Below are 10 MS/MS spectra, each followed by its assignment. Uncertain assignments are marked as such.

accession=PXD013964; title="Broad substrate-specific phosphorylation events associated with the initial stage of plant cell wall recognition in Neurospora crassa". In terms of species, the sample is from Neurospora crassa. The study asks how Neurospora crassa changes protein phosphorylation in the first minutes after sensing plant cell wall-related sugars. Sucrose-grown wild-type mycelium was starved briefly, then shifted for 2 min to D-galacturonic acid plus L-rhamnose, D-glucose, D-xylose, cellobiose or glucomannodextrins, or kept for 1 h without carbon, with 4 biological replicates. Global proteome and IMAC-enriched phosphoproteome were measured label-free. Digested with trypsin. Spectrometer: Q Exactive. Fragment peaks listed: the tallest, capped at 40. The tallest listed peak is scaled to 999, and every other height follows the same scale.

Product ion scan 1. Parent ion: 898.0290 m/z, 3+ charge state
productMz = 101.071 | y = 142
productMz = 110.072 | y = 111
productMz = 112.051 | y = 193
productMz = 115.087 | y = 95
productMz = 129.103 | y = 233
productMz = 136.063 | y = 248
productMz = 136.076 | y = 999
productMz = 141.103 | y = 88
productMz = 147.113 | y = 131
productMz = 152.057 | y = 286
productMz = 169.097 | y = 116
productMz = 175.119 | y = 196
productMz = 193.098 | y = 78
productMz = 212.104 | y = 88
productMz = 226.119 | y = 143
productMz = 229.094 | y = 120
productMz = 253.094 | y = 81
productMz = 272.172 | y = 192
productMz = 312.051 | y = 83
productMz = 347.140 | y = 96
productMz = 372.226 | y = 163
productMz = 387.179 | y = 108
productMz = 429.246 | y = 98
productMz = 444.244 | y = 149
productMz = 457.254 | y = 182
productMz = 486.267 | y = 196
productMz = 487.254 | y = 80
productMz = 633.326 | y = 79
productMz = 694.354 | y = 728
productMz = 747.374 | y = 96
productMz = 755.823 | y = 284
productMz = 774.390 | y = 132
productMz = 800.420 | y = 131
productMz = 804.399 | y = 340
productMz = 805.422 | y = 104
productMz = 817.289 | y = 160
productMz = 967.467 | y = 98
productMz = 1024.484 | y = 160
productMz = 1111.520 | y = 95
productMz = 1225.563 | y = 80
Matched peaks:
- 147.11: y1 +K
- 372.23: y3 +PQ
- 429.25: y4 +G
- 486.27: y5 +G
- 747.37: y8 +GGF
- 804.40: y9 +G
- 967.47: y10 +Y
- 1024.48: y11 +G
- 1111.52: y12 +S
- 1225.56: y13 +N
- 129.10: y1-H2O
- 212.10: internal GGP
- 101.07: imm(Q)
- 136.08: imm(Y)
Proposed peptides:
1. NC[Carbamidomethyl]SKGGAS[Phospho]YGGGYQNSGYGGGFGGPQK | about even, 45%
2. NC[Carbamidomethyl]S[Phospho]KGGASYGGGYQNSGYGGGFGGPQK | less likely, 30%
3. NC[Carbamidomethyl]SKGGASY[Phospho]GGGYQNSGYGGGFGGPQK | less likely, 10%

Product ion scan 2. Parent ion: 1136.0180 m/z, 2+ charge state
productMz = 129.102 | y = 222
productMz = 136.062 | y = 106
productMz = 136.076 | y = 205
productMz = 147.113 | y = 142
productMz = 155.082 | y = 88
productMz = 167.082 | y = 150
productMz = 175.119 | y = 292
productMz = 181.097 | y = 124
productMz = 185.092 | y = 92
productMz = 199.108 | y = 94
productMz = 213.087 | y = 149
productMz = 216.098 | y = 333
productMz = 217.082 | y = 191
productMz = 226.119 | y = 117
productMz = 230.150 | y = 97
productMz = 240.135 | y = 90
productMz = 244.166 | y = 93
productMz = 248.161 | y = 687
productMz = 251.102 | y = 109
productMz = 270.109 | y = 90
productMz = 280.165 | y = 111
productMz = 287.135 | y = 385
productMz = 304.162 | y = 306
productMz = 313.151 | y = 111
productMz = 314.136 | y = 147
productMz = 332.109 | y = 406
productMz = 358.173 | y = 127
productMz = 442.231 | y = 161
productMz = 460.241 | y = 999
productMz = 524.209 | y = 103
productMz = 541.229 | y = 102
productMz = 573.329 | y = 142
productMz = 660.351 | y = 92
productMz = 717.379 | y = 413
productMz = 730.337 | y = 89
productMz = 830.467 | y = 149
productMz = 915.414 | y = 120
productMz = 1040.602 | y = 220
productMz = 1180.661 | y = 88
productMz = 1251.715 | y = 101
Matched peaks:
- 147.11: y1 +K
- 248.16: y2 +T
- 460.24: y4 +PD
- 573.33: y5 +L
- 660.35: y6 +S
- 717.38: y7 +G
- 830.47: y8 +L
- 1040.60: y10 +PL
- 216.10: b2 +TN
- 287.14: b3 +A
- 358.17: b4 +A
- 129.10: y1-H2O
- 230.15: y2-H2O
- 442.23: y4-H2O
- 1180.66: y12-H3PO4
- 270.11: b3-NH3
- 167.08: internal PS-H2O
- 185.09: internal PS
- 213.09: internal PD
- 217.08: internal DT
- 314.14: internal PDT
Proposed peptides:
1. TNAANS[Phospho]PSVAAS[Phospho]PLLGSLPDTK | highly likely, 90%
2. TNAANSPS[Phospho]VAAS[Phospho]PLLGSLPDTK | less likely, 10%
Elemental formula: C90H153N25O39P2 | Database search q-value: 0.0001

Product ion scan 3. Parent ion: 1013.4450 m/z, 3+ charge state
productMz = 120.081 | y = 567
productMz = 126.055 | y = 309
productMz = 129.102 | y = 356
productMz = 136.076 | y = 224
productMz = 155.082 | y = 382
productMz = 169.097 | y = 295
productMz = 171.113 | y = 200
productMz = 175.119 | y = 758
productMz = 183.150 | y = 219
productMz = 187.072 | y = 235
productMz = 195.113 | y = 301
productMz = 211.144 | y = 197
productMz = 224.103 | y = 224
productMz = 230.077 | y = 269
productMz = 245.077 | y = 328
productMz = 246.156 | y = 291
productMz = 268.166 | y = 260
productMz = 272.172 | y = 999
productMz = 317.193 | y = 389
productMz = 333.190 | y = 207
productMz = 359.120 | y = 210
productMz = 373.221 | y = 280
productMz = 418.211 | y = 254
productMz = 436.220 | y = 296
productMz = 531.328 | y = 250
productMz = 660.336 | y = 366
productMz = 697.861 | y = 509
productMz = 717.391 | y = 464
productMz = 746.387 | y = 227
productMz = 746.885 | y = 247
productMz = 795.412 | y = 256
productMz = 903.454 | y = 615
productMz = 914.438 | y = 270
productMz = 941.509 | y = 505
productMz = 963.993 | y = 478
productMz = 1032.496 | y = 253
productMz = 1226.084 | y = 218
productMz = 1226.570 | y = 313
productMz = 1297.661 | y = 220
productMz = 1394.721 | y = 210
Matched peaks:
- 175.12: y1 +R
- 246.16: y2 +A
- 317.19: y3 +A
- 531.33: y5 +TL
- 717.39: y7 +GE
- 903.45: y9 +GE
- 1032.50: y10 +E
- 171.11: b2 +GL
Proposed peptides:
1. GLAGASNPALMAGGLDAEGS[Phospho]DAEGEGETLAAR | about even, 50%
2. GLAGAS[Phospho]NPALMAGGLDAEGSDAEGEGETLAAR | about even, 40%

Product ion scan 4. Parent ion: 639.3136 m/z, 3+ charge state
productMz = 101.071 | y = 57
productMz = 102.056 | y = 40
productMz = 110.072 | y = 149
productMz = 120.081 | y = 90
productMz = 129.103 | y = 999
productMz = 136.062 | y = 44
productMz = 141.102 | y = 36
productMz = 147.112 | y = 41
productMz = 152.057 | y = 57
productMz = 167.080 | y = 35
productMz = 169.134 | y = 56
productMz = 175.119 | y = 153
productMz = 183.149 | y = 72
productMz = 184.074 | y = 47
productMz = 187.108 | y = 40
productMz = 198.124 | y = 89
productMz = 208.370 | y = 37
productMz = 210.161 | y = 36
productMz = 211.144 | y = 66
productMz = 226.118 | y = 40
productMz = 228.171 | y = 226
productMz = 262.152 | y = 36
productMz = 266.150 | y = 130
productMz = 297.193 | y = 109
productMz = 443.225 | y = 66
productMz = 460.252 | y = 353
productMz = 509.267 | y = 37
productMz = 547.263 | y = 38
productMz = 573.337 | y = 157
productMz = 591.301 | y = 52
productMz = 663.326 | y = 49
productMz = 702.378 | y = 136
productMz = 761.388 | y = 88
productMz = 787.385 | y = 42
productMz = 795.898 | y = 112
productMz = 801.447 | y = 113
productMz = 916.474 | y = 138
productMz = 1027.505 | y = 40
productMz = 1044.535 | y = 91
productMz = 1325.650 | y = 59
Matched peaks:
- 175.12: y1 +R
- 262.15: y2 +S
- 460.25: y4 +PT
- 573.34: y5 +I
- 702.38: y6 +E
- 801.45: y7 +V
- 916.47: y8 +D
- 1044.54: y9 +Q
- 1325.65: y12 +SGH
- 663.33: y12++
- 761.39: y14++ +PV
- 228.17: b2 +VK
- 443.23: y4-NH3
- 1027.51: y9-NH3
- 795.90: y15-H3PO4++
- 210.16: b2-H2O
- 211.14: b2-NH3
- 297.19: b3-H3PO4
- 187.11: internal VS
- 101.07: imm(Q)
- 102.06: imm(E)
- 110.07: imm(H)
Proposed peptides:
1. VKS[Phospho]PVSGHQDVEIPTSR | almost certain, 98%
Elemental formula: C78H131N24O30P | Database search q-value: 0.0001

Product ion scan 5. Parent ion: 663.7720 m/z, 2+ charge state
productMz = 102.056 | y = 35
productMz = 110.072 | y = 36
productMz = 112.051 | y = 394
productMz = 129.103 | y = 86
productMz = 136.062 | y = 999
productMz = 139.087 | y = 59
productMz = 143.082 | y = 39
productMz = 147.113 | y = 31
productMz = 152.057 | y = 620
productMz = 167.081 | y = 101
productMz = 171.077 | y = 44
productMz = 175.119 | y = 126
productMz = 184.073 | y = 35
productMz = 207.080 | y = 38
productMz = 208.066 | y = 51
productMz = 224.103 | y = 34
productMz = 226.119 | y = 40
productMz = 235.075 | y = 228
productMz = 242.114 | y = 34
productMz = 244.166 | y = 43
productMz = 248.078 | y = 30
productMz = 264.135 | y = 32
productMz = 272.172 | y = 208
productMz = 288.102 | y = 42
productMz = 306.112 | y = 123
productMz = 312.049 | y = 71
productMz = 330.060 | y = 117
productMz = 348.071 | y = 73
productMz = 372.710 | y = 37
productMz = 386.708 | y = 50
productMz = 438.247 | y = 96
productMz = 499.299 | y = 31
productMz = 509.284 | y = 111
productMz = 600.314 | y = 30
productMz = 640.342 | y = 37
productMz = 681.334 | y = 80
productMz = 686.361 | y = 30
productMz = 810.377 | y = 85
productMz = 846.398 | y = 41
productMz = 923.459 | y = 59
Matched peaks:
- 175.12: y1 +R
- 272.17: y2 +P
- 235.08: b2 +M[Oxidation]S
- 306.11: b3 +A
- 438.25: y4-H3PO4
- 509.28: y5-H3PO4
- 681.33: y7-H3PO4
- 810.38: y8-H3PO4
- 923.46: y9-H3PO4
- 171.08: b2-CH4SO
- 242.11: b3-CH4SO
- 288.10: b3-H2O
- 207.08: a2
- 102.06: imm(E)
Proposed peptides:
1. M[Oxidation]SALEGDAPS[Phospho]PR | almost certain, 99%
Elemental formula: C50H84N15O23PS | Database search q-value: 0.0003

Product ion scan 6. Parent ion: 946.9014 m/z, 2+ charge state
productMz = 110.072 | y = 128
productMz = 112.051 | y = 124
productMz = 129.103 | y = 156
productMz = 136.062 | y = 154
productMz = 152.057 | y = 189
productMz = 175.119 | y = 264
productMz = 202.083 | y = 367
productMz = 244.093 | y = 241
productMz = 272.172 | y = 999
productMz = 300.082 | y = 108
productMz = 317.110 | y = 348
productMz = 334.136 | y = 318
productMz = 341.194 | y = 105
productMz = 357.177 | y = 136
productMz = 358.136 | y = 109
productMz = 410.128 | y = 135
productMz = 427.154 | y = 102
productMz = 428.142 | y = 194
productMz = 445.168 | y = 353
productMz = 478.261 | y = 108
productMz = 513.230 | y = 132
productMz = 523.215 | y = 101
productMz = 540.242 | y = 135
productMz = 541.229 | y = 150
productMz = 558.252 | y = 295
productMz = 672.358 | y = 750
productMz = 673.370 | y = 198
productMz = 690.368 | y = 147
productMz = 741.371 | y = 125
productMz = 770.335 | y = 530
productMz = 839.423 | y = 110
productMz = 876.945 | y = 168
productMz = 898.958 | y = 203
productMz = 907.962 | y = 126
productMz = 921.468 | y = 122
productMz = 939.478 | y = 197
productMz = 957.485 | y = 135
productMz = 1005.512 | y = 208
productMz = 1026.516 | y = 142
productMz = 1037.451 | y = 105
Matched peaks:
- 175.12: y1 +R
- 272.17: y2 +P
- 770.34: y6
- 202.08: b2 +SN
- 317.11: b3 +D
- 445.17: b4 +Q
- 558.25: b5 +L
- 341.19: y3-H3PO4
- 672.36: y6-H3PO4
- 957.49: y9-H3PO4
- 1037.45: y9-H2O
- 300.08: b3-NH3
- 427.15: b4-H2O
- 428.14: b4-NH3
- 540.24: b5-H2O
- 541.23: b5-NH3
- 244.09: internal DQ
- 357.18: internal DQL
- 358.14: internal NDQ
- 110.07: imm(H)
Proposed peptides:
1. SNDQLLS[Phospho]PTSPPHS[Phospho]PR | highly likely, 85%
2. SNDQLLSPTS[Phospho]PPHS[Phospho]PR | less likely, 15%
Elemental formula: C73H119N23O32P2

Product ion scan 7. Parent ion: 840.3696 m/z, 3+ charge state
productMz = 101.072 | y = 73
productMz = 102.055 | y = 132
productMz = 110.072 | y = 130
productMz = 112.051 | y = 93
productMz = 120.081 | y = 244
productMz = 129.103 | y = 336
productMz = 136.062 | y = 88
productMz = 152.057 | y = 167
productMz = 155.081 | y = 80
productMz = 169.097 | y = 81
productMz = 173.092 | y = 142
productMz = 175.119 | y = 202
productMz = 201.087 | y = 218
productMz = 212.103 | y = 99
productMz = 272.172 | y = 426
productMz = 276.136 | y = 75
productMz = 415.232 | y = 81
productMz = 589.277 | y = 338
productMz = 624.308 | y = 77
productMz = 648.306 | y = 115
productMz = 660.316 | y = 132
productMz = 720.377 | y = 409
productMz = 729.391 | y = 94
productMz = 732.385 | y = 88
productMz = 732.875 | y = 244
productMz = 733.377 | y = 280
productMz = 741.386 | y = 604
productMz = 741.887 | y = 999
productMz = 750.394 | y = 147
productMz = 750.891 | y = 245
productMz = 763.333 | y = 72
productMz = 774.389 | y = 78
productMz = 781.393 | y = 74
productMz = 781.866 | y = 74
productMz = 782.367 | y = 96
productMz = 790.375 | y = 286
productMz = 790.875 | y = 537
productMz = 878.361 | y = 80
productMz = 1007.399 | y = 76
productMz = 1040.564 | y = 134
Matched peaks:
- 175.12: y1 +R
- 648.31: y6
- 763.33: y7 +D
- 878.36: y8 +D
- 1007.40: y9 +E
- 201.09: b2 +EA
- 102.06: a1
- 173.09: a2
- 101.07: imm(Q)
- 110.07: imm(H)
Proposed peptides:
1. EAVPALHTIS[Phospho]EAGGVEDDGSQNSR | about even, 55%
2. EAVPALHT[Phospho]ISEAGGVEDDGSQNSR | less likely, 35%

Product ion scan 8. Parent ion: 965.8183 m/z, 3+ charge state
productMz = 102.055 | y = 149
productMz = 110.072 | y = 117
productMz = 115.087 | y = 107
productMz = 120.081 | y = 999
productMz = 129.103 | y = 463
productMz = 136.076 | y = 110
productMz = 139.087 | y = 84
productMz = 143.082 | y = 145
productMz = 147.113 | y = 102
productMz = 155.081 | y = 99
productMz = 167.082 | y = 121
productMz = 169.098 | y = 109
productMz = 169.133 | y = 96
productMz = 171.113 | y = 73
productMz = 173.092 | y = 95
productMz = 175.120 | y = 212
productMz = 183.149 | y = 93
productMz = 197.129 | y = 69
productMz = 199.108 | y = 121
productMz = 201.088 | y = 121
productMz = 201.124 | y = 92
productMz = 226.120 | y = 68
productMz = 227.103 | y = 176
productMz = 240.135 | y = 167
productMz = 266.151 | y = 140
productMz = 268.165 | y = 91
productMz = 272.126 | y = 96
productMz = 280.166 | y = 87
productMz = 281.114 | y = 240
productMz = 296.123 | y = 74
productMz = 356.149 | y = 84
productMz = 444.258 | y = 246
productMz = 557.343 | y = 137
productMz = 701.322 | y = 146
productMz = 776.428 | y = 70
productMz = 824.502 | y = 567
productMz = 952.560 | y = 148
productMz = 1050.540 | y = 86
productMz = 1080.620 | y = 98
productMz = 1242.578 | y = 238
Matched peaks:
- 175.12: y1 +R
- 444.26: y4 +PTA
- 557.34: y5 +L
- 824.50: y8 +PAV
- 952.56: y9 +Q
- 1080.62: y10 +Q
- 701.32: b7
- 1242.58: b12
- 155.08: internal TA-H2O
- 169.10: internal PA
- 169.13: internal PV-CO
- 171.11: internal AV
- 173.09: internal TA
- 197.13: internal PV
- 199.11: internal PT
- 226.12: internal QP
- 227.10: internal EP
- 266.15: internal PPA
- 268.17: internal PAV
- 102.06: imm(E)
- 120.08: imm(F)
Proposed peptides:
1. SGGDDIRPPAFEPLS[Phospho]PVQQPAVLPTAR | highly likely, 90%
Elemental formula: C125H200N35O42P | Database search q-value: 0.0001

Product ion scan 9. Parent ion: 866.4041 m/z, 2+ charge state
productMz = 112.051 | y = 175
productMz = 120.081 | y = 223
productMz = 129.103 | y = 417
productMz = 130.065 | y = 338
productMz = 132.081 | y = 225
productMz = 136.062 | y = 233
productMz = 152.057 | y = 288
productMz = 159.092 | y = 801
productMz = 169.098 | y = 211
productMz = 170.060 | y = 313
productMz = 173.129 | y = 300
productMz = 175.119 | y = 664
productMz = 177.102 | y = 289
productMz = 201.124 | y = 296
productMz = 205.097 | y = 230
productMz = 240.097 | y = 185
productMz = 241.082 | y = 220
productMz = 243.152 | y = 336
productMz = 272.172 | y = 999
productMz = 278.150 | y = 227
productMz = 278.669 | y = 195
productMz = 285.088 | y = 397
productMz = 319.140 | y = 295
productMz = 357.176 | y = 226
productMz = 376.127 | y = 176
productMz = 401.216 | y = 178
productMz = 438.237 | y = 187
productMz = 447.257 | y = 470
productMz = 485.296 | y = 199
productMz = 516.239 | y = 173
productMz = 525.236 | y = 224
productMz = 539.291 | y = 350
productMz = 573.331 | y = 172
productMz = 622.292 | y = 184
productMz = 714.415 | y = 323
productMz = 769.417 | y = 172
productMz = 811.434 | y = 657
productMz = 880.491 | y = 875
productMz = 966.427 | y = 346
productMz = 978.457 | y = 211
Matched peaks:
- 447.26: y4
- 714.42: y7 +PAV
- 978.46: y9 +PS[Phospho]
- 201.12: b2 +SL
- 129.10: y1-H2O
- 880.49: y9-H3PO4
- 173.13: a2
Proposed peptides:
1. SLSTS[Phospho]VVPS[Phospho]PAVTQAK | less likely, 35%
2. SLS[Phospho]TSVVPS[Phospho]PAVTQAK | less likely, 20%
3. S[Phospho]LSTSVVPS[Phospho]PAVTQAK | less likely, 15%
4. SLST[Phospho]SVVPS[Phospho]PAVTQAK | less likely, 15%

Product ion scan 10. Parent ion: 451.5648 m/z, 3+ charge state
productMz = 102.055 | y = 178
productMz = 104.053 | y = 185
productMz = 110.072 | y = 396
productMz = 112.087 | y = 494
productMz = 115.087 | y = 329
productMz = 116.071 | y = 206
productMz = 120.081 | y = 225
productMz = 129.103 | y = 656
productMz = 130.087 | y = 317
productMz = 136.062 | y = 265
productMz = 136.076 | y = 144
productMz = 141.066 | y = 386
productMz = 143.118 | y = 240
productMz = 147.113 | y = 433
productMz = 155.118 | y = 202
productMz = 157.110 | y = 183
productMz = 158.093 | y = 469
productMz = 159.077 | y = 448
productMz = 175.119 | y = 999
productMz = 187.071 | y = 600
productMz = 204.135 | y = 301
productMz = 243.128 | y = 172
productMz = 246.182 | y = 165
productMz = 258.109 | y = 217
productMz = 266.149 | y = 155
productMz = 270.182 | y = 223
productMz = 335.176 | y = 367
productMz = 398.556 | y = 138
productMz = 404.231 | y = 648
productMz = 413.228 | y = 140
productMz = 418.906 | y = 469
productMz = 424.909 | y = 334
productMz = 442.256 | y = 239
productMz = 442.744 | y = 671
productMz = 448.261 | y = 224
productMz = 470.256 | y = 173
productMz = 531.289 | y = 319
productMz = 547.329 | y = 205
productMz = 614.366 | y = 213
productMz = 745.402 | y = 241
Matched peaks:
- 175.12: y1 +R
- 531.29: y5
- 266.15: y5++
- 157.11: y1-H2O
- 158.09: y1-NH3
- 418.91: p-H3PO4+++
- 112.09: imm(R-NH3)
Proposed peptides:
1. RTT[Phospho]VGARPSTAR | less likely, 35%
2. RT[Phospho]TVGARPSTAR | less likely, 25%